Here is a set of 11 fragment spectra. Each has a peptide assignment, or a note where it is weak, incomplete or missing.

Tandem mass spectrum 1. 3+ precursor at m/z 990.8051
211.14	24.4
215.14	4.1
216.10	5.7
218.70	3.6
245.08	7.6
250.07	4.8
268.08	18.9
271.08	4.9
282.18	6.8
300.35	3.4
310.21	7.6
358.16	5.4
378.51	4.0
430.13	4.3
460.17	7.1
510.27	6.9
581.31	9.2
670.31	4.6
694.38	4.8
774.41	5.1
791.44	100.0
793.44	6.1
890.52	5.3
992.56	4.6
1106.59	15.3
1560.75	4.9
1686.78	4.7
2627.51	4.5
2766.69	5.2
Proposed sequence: TNDELPLVISNSYGDDEDTVPIAYATR isolated at M+2
ID confidence: moderate
Lower-ranked matches: TNDELPLVISN(deam)SYGDDEDTVPIAYATR isolated at M+1 (very weak)
Precursor neutral mass: 2969.393 Da (M+2 peak)
Ion assignments (best match):
791.44	y7
211.14	internal-LP
1106.59	y10
581.31	y5
245.08	internal-DE
310.21	internal-PLV
460.17	b4
510.27	y4
282.18	internal-PIA
216.10	b2
358.16	internal-DEL
890.52	y8
774.41	y7-NH3
694.38	y6
670.31	b6

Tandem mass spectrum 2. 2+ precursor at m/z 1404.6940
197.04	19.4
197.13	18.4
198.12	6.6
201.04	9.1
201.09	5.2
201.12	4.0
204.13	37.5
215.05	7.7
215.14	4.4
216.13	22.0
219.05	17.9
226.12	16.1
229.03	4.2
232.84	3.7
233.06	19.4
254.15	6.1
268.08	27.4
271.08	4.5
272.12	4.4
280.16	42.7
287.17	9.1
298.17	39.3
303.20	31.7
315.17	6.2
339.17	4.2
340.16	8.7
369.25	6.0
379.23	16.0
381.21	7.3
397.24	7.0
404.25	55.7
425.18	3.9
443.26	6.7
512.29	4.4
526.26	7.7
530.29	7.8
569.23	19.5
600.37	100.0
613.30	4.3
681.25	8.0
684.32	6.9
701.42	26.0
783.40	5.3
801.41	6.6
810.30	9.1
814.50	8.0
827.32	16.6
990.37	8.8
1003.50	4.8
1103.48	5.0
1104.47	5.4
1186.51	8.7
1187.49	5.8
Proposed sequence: EAASKGSAVTTPQNNDEEYLTPVTVGK isolated at M+2
ID confidence: strong
Molecular formula: C119H192N32O46; Intensity explained: 68%; Bonds covered: 10 of 26; Precursor neutral mass: 2807.373 Da (M+2 peak); Residues whose order the peaks leave open: E1-A2, S4-V9, P12-Y19, P22-V23, G26-K27
Ion assignments:
600.37	y6
404.25	y4
280.16	internal-TPV-H2O
298.17	internal-TPV
204.13	y2
303.20	y3
701.42	y7
216.13	internal-SK
569.23	internal-PQNND
197.13	internal-PV
226.12	internal-PQ
287.17	internal-ASK
340.16	internal-PQN
814.50	y8
526.26	b6-H2O
397.24	internal-PVTV
684.32	b8-H2O
198.12	internal-PQ-CO
801.41	b9
315.17	internal-GSAV
783.40	b9-H2O
201.09	b2
1003.50	b11
215.14	internal-LT
272.12	b3
613.30	b7-H2O
201.12	internal-VT

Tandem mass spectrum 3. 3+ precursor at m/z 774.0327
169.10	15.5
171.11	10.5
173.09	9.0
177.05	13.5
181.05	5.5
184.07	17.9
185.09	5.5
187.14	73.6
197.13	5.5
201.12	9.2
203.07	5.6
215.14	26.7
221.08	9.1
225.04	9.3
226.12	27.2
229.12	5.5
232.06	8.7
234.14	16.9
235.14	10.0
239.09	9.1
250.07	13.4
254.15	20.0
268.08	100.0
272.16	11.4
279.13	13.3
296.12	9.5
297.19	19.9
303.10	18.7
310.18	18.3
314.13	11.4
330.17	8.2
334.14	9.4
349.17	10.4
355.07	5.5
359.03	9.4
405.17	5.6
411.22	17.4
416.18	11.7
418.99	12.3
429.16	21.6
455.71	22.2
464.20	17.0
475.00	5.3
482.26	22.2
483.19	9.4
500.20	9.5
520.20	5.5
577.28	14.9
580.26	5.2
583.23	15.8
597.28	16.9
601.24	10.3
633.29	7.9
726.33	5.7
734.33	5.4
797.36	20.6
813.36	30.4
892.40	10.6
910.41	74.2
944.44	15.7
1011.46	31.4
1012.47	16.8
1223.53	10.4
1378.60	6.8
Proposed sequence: TLDSYTALSDAGITPSEDATYK isolated at M+1
ID confidence: very strong
Molecular formula: C100H155N23O40; Intensity explained: 45%; Bonds covered: 11 of 21; Precursor neutral mass: 2319.076 Da (M+1 peak); Residues whose order the peaks leave open: T1-L2, S4-Y5, T6-I13, Y21-K22
Ion assignments:
910.41	y8
187.14	a2
1011.46	y9
813.36	y7
215.14	b2
482.26	y4
455.71	y8++
429.16	internal-PSED
254.15	internal-ALS-H2O
310.18	y2
411.22	y3
597.28	y5
314.13	internal-PSE
272.16	internal-ALS
892.40	y8-H2O
601.24	internal-PSEDAT
296.12	internal-PSE-H2O
500.20	internal-PSEDA
330.17	b3
726.33	y6
197.13	b2-H2O
734.33	b7-H2O
580.26	b5

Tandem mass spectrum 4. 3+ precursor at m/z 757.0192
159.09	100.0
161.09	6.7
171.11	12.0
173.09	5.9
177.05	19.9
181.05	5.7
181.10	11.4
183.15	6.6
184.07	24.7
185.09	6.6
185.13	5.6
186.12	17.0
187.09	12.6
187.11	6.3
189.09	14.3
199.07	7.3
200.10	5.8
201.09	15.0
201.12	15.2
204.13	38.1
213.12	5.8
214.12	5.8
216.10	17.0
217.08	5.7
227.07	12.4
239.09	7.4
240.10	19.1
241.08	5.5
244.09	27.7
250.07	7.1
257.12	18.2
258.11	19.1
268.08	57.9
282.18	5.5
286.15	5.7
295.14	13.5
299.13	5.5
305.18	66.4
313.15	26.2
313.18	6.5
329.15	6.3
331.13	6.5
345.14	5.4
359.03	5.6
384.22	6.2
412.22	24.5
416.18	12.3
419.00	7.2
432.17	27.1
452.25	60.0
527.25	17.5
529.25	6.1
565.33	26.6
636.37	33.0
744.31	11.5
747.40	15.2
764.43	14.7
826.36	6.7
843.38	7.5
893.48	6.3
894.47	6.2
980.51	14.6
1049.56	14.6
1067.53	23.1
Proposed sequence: TSQDPTNVN(deam)GWSSEQALFTGK isolated at M+1
ID confidence: strong
Lower-ranked matches: TSQDPTNVNGWSSEQALFTGK isolated at M+2 (very weak)
Molecular formula: C97H146N26O37; Intensity explained: 70%; Bonds covered: 13 of 20; Precursor neutral mass: 2268.036 Da (M+1 peak); Residues whose order the peaks leave open: T1-S2, Q3-D4, P5-N7, N9-W11, G20-K21
Ion assignments (best match):
159.09	imm. W
305.18	y3
452.25	y4
204.13	y2
636.37	y6
244.09	internal-QD
432.17	b4
565.33	y5
313.15	internal-PTN
412.22	internal-PTNV
1067.53	y10
240.10	internal-EQ-H2O
258.11	internal-EQ
527.25	internal-PTNVN(deam)
186.12	y2-H2O
216.10	internal-SQ
747.40	y7-NH3
764.43	y7
980.51	y9
189.09	b2
295.14	internal-PTN-H2O
416.18	internal-SEQA
744.31	b7
843.38	b8
199.07	internal-SE-H2O
161.09	a2
826.36	b8-NH3
313.18	internal-QAL
331.13	internal-SQD
329.15	internal-NVN(deam)
187.11	y2-NH3
893.48	y8
200.10	internal-QA
214.12	internal-NV
217.08	internal-SE
185.13	internal-AL
299.13	b3-H2O
345.14	internal-SEQ

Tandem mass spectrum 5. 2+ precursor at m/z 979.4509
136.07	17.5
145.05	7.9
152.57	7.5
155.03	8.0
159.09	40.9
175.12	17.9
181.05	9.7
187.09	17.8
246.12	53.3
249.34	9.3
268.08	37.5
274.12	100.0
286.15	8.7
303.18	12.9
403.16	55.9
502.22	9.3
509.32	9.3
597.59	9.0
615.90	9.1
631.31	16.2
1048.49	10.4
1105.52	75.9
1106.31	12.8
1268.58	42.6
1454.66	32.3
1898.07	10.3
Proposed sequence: SWEVWYGSTTQAGAEQR isolated at M+2
ID confidence: very strong
Molecular formula: C86H122N24O29; Intensity explained: 77%; Bonds covered: 9 of 16; Precursor neutral mass: 1956.887 Da (M+2 peak); Residues whose order the peaks leave open: S1-W2, S8-Q11, A12-E15
Ion assignments:
274.12	b2
1105.52	y11
403.16	b3
246.12	a2
1268.58	y12
159.09	imm. W
1454.66	y13
175.12	y1
136.07	imm. Y
631.31	y6
303.18	y2
1048.49	y10
502.22	b4
286.15	y2-NH3

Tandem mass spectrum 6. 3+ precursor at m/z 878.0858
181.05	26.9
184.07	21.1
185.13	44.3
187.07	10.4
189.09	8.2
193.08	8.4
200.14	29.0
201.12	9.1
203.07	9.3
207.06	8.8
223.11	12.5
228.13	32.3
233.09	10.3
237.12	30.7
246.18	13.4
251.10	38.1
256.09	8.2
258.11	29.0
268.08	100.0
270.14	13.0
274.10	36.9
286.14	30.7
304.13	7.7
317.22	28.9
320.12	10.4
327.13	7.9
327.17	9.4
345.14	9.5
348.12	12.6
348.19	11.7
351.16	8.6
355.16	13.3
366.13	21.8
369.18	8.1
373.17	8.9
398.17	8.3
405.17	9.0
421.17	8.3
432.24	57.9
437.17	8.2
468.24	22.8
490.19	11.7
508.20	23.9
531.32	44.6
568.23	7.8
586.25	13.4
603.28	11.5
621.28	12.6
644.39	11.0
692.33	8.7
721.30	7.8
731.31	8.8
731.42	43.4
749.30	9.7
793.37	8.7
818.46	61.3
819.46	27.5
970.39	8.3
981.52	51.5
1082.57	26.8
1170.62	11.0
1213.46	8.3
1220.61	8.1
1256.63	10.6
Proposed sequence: ALYSDAATGTYSSSSSTYSSIVDAVK isolated at M+1
ID confidence: very strong
Molecular formula: C113H175N27O45; Intensity explained: 49%; Bonds covered: 15 of 25; Precursor neutral mass: 2631.236 Da (M+1 peak); Residues whose order the peaks leave open: A1-L2, S4-A6, G9-S14, V25-K26
Ion assignments:
818.46	y8
432.24	y4
981.52	y9
531.32	y5
185.13	b2
731.42	y7
274.10	internal-SDA
286.14	internal-VDA
258.11	internal-DAA
317.22	y3
1082.57	y10
366.13	internal-YSD
246.18	y2
348.12	internal-YSD-H2O
621.28	b6
348.19	b3
603.28	b6-H2O
644.39	y6
1256.63	y12
345.14	internal-SDAA
793.37	b8
692.33	b7
256.09	internal-SDA-H2O
437.17	internal-YSDA

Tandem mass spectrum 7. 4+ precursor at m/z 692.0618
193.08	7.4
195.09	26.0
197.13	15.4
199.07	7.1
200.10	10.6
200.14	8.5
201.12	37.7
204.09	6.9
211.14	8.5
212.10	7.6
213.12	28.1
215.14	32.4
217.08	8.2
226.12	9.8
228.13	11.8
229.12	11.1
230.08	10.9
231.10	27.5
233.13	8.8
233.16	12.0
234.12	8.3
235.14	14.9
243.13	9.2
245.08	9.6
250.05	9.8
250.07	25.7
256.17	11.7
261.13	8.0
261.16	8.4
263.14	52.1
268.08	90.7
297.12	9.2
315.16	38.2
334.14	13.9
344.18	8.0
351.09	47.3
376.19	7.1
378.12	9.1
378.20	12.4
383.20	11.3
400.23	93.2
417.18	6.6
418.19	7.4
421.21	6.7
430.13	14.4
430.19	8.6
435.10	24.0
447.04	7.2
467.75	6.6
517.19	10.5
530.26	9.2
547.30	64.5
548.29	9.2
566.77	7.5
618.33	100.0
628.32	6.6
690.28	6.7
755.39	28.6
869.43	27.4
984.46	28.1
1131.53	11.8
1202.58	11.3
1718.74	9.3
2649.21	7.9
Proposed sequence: AALTSGTSYGHGTNDEAFDNHAFPQR isolated at M+1
ID confidence: moderate
Lower-ranked matches: AALTSGTSYGHGTN(deam)DEAFDNHAFPQR (very weak)
Precursor neutral mass: 2764.218 Da (M+1 peak)
Ion assignments (best match):
618.33	y5
400.23	y3
547.30	y4
755.39	y6
984.46	y8
869.43	y7
334.14	internal-AFD
378.20	y6++
1131.53	y9
256.17	b3
1202.58	y10
383.20	y3-NH3
1718.74	y15
530.26	y4-NH3

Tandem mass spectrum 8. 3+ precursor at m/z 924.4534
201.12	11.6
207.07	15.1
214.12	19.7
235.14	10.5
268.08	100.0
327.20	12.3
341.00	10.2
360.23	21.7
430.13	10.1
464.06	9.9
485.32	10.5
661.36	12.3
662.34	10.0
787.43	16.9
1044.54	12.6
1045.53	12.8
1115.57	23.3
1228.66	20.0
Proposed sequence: TVFGPDSN(deam)YDIGYIIAEQPKSDGKR
ID confidence: moderate
Lower-ranked matches: TVFGPDSNYDIGYIIAEQPKSDGKR isolated at M+1 (very weak)
Precursor neutral mass: 2770.338 Da
Ion assignments (best match):
1115.57	y10
360.23	y3
1228.66	y11
787.43	y7
1044.54	y9
201.12	b2

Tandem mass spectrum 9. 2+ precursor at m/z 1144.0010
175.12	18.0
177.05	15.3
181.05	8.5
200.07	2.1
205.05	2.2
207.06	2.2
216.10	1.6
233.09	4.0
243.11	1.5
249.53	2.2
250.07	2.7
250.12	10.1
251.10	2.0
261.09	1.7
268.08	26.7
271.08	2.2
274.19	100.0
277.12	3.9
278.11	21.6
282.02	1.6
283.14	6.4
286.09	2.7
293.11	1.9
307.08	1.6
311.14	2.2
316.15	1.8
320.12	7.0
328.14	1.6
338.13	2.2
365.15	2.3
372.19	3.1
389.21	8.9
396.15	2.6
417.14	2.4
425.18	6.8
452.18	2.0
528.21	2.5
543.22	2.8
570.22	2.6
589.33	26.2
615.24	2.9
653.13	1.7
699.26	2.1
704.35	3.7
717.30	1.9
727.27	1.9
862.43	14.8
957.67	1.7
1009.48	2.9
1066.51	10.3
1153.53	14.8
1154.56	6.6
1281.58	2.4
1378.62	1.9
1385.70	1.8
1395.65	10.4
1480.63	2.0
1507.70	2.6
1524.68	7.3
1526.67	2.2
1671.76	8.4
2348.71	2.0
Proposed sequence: SSYNYFENQSGFGTDTVDVR isolated at M+1
ID confidence: very strong
Molecular formula: C99H140N26O37; Intensity explained: 73%; Bonds covered: 14 of 19; Precursor neutral mass: 2285.987 Da (M+1 peak); Residues whose order the peaks leave open: S1-Y3, N8-Q9, G13-T14, T16-V17
Ion assignments:
274.19	y2
589.33	y5
278.11	internal-YN
175.12	y1
1153.53	y11
862.43	y8
1395.65	y13
1066.51	y10
250.12	internal-YN-CO
389.21	y3
1671.76	y15
1524.68	y14
320.12	b3-H2O
425.18	internal-NYF
283.14	internal-YF-CO
233.09	internal-SY-H2O
277.12	internal-FE
704.35	y6
372.19	y3-NH3
615.24	b5
1009.48	y9
528.21	internal-SYNY
365.15	internal-SYN
311.14	internal-YF
338.13	b3
251.10	internal-SY
452.18	b4
1378.62	y13-NH3
316.15	internal-DTV
216.10	internal-QS
243.11	internal-NQ

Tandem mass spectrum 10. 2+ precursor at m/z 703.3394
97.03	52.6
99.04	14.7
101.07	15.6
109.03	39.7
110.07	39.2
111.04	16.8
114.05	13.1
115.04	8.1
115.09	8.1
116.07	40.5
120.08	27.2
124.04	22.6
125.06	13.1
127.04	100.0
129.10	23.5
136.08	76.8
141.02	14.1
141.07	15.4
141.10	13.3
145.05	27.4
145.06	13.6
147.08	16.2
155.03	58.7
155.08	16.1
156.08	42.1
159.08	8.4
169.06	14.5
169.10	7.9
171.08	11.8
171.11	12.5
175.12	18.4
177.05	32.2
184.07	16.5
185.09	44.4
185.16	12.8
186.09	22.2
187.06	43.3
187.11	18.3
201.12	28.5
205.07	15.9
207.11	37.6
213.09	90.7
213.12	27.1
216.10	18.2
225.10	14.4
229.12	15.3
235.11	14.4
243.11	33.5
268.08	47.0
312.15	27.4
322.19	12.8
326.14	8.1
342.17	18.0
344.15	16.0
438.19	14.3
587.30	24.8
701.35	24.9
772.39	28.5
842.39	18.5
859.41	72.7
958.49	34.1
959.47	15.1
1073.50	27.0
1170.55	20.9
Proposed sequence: AYPDVSANGAHFR isolated at M+1
ID confidence: very strong
Molecular formula: C62H89N19O19; Intensity explained: 32%; Bonds covered: 9 of 12; Precursor neutral mass: 1404.664 Da (M+1 peak); Residues whose order the peaks leave open: A1-Y2, G9-H11
Ion assignments:
136.08	imm. Y
859.41	y8
110.07	imm. H
207.11	a2
958.49	y9
243.11	internal-ANG
772.39	y7
312.15	internal-PDV
120.08	imm. F
1073.50	y10
701.35	y6
587.30	y5
1170.55	y11
842.39	y8-NH3
175.12	y1
235.11	b2
322.19	y2

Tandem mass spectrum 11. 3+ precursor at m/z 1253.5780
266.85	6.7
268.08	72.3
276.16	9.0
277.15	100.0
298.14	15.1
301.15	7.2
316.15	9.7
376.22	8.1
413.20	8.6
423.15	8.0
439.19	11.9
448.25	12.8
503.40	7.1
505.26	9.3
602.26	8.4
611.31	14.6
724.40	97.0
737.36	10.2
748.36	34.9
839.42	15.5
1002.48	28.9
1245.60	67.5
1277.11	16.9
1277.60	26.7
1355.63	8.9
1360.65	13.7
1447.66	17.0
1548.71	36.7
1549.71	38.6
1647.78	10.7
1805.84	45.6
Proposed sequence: YIVESYGDYNPGSGGTYKGTVTSDGSVYDIYTATR isolated at M+2
ID confidence: moderate
Lower-ranked matches: YIVESYGDYN(deam)PGSGGTYKGTVTSDGSVYDIYTATR isolated at M+1 (very weak)
Precursor neutral mass: 3757.712 Da (M+2 peak)
Ion assignments (best match):
277.15	b2
724.40	y6
1245.60	y11
1805.84	y17
1549.71	y14 13C
1548.71	y14
1002.48	y8
1447.66	y13
1277.11	y25++
839.42	y7
298.14	internal-VES-H2O
611.31	y5
1360.65	y12
448.25	y4
1647.78	y15
316.15	internal-VES
505.26	b4
276.16	y2
376.22	b3
423.15	internal-SYGD

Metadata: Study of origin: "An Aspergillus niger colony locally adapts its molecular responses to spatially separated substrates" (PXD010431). The sample analysed here came from Aspergillus niger. Sample conditions: extract: tryptic peptides. Digestion: trypsin. For these measurements the instrument was Q Exactive.